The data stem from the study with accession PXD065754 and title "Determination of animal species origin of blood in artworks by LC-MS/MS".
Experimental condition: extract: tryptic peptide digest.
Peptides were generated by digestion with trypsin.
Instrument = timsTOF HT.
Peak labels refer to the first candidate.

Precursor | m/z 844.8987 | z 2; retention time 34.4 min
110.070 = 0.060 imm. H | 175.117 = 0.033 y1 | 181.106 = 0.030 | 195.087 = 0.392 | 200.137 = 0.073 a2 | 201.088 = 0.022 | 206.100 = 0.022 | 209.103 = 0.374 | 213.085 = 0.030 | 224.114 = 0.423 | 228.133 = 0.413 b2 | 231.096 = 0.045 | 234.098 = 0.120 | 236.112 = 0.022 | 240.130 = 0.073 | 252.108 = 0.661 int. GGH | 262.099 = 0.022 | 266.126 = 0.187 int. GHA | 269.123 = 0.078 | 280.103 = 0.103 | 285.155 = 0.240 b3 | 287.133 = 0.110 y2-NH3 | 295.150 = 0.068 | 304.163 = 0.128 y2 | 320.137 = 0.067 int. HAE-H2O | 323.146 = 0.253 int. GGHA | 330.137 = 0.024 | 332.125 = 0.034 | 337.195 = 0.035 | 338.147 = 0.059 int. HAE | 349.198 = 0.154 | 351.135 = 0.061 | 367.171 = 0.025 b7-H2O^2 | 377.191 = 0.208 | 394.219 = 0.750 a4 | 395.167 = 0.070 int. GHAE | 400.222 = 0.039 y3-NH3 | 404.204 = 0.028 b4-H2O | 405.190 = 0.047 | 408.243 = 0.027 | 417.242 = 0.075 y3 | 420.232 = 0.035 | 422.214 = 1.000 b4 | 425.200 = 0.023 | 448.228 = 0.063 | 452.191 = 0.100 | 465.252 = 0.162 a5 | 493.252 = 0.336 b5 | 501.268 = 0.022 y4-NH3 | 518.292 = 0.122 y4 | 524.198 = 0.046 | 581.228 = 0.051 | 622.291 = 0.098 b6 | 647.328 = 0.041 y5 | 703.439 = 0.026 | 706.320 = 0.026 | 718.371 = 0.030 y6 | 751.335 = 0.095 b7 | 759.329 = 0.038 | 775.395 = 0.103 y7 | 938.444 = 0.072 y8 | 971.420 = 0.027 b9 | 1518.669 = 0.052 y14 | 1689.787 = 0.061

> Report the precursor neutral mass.
The calculation (m/z − 1.00728) × 2 returns 1687.783 Da.

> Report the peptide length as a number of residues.
It contains 15 residues.

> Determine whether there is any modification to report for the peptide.
Yes. To be listed: carbamidomethylation on the N-terminus.

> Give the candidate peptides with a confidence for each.
(cam)-IGGHAEEYGAETLER
ID confidence: 85%
Not ruled out: other, 15%

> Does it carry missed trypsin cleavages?
Count: 0.

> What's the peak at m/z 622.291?
m/z 622.291 corresponds to b6, i.e. the first 6 residues (IGGHAE), charge 1+.

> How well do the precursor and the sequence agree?
The computed m/z is 844.8974; the error is therefore +1.6 ppm.

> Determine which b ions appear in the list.
b2, b3, b4, b5, b6, b7 and b9.